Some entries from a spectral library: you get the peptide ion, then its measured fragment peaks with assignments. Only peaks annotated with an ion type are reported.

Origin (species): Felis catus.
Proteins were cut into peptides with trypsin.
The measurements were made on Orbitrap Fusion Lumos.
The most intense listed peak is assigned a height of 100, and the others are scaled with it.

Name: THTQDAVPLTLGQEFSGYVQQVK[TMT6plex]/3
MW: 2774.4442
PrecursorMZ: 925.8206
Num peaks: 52
101.071 6 imm. Q
110.071 7 imm. H
120.081 6 imm. F
136.076 8 imm. Y
183.149 13 PL-CO internal
186.087 7 GQ internal
211.119 4 a2
211.144 9 PL internal
215.139 7 LT internal
228.134 5 VQ internal
230.170 17 whole tag
239.114 34 b2
240.098 7 QE-H2O internal
258.108 6 QE internal
294.181 26 PLT-H2O internal
308.123 5 SGY internal
312.192 18 PLT internal
315.130 11 QDA internal
340.161 13 b3
345.139 5 TQD internal
356.193 5 VQQ internal
376.276 95 y1
400.220 5 TLGQ internal
416.177 6 TQDA internal
468.218 6 b4
475.344 59 y2
565.236 10 b5-H2O
583.247 18 b5
585.391 4 y3-H2O
586.375 11 y3-NH3
603.402 45 y3
610.356 8 PLTLGQ internal
636.273 20 b6-H2O
654.284 49 b6
713.451 5 y4-H2O
714.435 27 y4-NH3
725.357 18 a7
731.461 64 y4
735.341 33 b7-H2O
753.352 100 b7
830.529 47 y5
963.487 12 b9
993.591 15 y6
1046.525 14 b10-H2O
1050.613 30 y7
1064.535 12 b10
1120.624 5 y8-NH3
1137.644 38 y8
1177.620 9 b11
1234.639 6 b12
1284.712 24 y9
1413.754 8 y10
Assignment confidence: very strong

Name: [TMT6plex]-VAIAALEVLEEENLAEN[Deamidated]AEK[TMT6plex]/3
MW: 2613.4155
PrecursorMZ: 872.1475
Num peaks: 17
230.170 71 whole tag
376.276 59 y1
400.274 11 b2
505.318 31 y2
513.360 13 b3
576.355 54 y3
584.398 28 b4
655.435 66 b5
691.383 48 y4
768.517 42 b6
820.427 27 y5
891.461 45 y6
897.559 100 b7
986.534 42 y7-H2O
996.628 47 b8
1109.716 18 b9
1238.755 14 b10
Assignment confidence: very strong

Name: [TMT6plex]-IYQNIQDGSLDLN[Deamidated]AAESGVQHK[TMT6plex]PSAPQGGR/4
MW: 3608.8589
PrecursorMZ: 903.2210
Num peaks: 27
101.071 11 imm. Q
110.071 8 imm. H
175.119 10 y1
201.123 13 SL internal
230.169 34 whole tag
343.253 26 b1
506.320 17 b2
514.274 20 y5
632.359 12 y10²⁺
634.377 37 b3
687.389 29 y11-H2O²⁺
748.419 100 b4
769.395 58 y8
817.950 40 y14²⁺
861.504 55 b5
917.991 43 y16²⁺
953.508 62 y17²⁺
989.563 33 b6
1002.513 29 y18-NH3²⁺
1011.021 91 y18²⁺
1067.570 16 y19²⁺
1104.584 15 b7
1125.080 36 y20²⁺
1126.651 14 y9
1230.630 13 b9-H2O
1248.638 14 b9
1476.750 12 b11
Assignment confidence: very strong